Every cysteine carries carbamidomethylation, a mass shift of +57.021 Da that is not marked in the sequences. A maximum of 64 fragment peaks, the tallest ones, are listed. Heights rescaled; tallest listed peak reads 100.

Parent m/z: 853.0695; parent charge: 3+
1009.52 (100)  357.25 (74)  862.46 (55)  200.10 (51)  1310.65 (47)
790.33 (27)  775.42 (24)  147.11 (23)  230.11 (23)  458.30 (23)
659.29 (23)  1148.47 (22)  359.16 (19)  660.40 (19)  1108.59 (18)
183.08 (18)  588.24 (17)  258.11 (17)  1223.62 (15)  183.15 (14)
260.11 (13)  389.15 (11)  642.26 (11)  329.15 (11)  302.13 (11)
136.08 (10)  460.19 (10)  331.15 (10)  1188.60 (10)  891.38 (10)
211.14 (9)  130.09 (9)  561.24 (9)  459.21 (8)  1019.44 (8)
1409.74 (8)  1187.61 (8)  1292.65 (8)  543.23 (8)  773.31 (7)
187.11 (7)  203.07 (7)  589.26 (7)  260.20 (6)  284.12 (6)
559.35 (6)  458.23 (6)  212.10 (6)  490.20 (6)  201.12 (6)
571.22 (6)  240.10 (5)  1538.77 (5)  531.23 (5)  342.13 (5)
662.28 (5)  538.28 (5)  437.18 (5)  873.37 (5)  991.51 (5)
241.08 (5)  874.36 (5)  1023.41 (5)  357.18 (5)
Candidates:
* AQMQEAMTQEVSDVFSDTTTPIK	99%
PTMs: none
Explained intensity: 90%
Fragment matches:
1009.52 (100)(y9)  357.25 (74)(y3)  862.46 (55)(y8)  200.10 (51)(b2)  1310.65 (47)(y12)
790.33 (27)(b7)  775.42 (24)(y7)  147.11 (23)(y1)  230.11 (23)(internal-TQ)  458.30 (23)(y4)
659.29 (23)(b6)  1148.47 (22)(b10)  359.16 (19)(internal-TQE)  660.40 (19)(y6)  1108.59 (18)(y10)
183.08 (18)(b2-NH3)  588.24 (17)(b5)  258.11 (17)(internal-QE)  1223.62 (15)(y11)  183.15 (14)(internal-PI-CO)
260.11 (13)(internal-QM)  389.15 (11)(internal-MQE)  642.26 (11)(b6-NH3)  329.15 (11)(internal-QEA)  302.13 (11)(internal-VSD)
136.08 (10)(?)  460.19 (10)(internal-MQEA)  331.15 (10)(b3)  1188.60 (10)(?)  891.38 (10)(b8)
211.14 (9)(internal-PI)  130.09 (9)(y1-NH3)  561.24 (9)(?)  459.21 (8)(b4)  1019.44 (8)(b9)
1409.74 (8)(y13)  1187.61 (8)(?)  1292.65 (8)(y12-H2O)  543.23 (8)(?)  773.31 (7)(b7-NH3)
187.11 (7)(internal-VS)  203.07 (7)(internal-SD)  589.26 (7)(?)  260.20 (6)(y2)  284.12 (6)(internal-VSD-H2O)
559.35 (6)(y5)  458.23 (6)(internal-TQEV)  212.10 (6)(internal-TQ-H2O)  490.20 (6)(internal-MTQE)  201.12 (6)(?)
571.22 (6)(b5-NH3)  240.10 (5)(internal-QE-H2O)  1538.77 (5)(y14)  531.23 (5)(?)  342.13 (5)(?)
662.28 (5)(?)  538.28 (5)(?)  437.18 (5)(?)  873.37 (5)(b8-H2O)  991.51 (5)(y9-H2O)
241.08 (5)(?)  874.36 (5)(b8-NH3)  1023.41 (5)(?)  357.18 (5)(internal-QEV)

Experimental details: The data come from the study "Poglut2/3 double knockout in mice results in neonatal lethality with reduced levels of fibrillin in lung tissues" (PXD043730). The biological material was derived from Mus musculus. The protease here was trypsin. The mass spectrometer used was Q Exactive, with HCD as the fragmentation method.